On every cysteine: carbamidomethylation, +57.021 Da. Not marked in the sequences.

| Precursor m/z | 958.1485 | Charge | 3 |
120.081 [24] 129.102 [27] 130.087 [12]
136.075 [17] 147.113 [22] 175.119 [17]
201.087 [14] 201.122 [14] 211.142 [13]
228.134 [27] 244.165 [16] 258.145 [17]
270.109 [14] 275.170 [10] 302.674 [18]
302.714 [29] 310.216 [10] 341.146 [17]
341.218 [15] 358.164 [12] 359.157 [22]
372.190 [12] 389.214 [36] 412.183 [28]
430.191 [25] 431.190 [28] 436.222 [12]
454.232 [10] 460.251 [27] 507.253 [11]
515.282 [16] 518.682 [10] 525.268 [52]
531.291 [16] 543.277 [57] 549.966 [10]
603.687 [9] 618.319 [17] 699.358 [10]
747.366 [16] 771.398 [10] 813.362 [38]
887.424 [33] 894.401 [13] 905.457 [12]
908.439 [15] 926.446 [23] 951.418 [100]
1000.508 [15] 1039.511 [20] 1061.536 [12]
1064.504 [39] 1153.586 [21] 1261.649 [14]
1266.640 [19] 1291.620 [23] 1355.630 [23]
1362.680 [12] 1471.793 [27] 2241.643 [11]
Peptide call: AGTEALPDGLSVEDILNLLGM[Oxidation]ESAANQK
Certainty: 99%
PTMs: oxidation on M21 | Elemental formula: C121H202N32O46S | Calculated mass: 2871.4172 Da | Backbone bonds with an ion: 15 of 27 | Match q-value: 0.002 | Precursor neutral mass: 2871.424 Da
Matched peaks:
y9: 951.418
b6: 543.277
b6-H2O: 525.268
y10: 1064.504
y3: 389.214
y9-CH4SO: 887.424
b5-H2O: 412.183
y4: 460.251
int LN: 228.134
y1-H2O: 129.102
b5: 430.191
b14: 1355.630
y12: 1291.620
y1: 147.113
b4: 359.157
y2-NH3: 258.145
b4-H2O: 341.146
y6: 618.319
y7: 747.366
y5: 531.291
a6: 515.282
int ILN: 341.218
y10-CH4SO: 1000.508
int EA: 201.087
int PDG: 270.109
int LS: 201.122
int LP: 211.142
y8: 894.401
y3-NH3: 372.190
y1-NH3: 130.087
y2: 275.170

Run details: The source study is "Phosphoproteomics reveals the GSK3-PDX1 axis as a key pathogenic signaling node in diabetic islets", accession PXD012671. The study's record names Homo sapiens and Mus musculus. Experimental condition: material: pancreatic islets. Protease for the digest: trypsin. Acquired on Q Exactive with HCD.